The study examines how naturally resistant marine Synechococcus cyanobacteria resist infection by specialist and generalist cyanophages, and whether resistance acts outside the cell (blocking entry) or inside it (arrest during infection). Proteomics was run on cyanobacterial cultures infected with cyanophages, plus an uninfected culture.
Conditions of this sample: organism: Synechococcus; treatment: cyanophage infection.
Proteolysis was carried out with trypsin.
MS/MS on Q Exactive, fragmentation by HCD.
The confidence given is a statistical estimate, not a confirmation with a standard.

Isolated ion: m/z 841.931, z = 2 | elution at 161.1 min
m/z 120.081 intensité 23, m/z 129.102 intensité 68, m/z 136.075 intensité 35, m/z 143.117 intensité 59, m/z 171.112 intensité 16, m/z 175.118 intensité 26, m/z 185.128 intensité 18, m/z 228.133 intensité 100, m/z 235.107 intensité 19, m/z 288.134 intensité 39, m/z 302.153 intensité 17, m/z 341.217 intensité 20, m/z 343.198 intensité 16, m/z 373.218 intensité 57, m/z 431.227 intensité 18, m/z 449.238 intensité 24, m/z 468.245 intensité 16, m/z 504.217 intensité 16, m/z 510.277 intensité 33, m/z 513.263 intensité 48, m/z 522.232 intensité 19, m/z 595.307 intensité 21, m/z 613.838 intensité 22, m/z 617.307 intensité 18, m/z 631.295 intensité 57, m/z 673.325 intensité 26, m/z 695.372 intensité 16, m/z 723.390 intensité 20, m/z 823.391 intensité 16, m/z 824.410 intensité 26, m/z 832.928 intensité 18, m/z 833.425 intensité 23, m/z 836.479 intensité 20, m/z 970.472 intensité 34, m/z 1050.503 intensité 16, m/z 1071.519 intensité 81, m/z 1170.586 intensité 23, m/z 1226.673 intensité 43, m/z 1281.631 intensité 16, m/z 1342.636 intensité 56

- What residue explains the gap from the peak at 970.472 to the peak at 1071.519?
  The spacing comes out at 101.047. That corresponds to threonine (T), residue mass 101.048.

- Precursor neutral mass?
  The neutral mass is 1681.847 Da, from (m/z − 1.00728) × 2.

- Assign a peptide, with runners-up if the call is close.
  1. [Carbamidomethyl]-LGIGDVTEPLPQAC[Carbamidomethyl]R (prob. 85%)

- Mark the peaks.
  143.117 = a1, 171.112 = b1, 175.118 = y1, 228.133 = b2, 341.217 = b3, 513.263 = b5, 631.295 = y5, 695.372 = b7-18, 824.410 = b8-18, 832.928 = prec-18^2+, 833.425 = prec-18^2+ isotope, 970.472 = y8, 1071.519 = y9, 1170.586 = y10, 1342.636 = y12

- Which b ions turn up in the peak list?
  b1, b2, b3 and b5.

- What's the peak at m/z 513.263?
  m/z 513.263 is due to b5, that is, the first 5 residues (LGIGD), charge 1+.

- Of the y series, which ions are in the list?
  y1, y5, y8, y9, y10 and y12.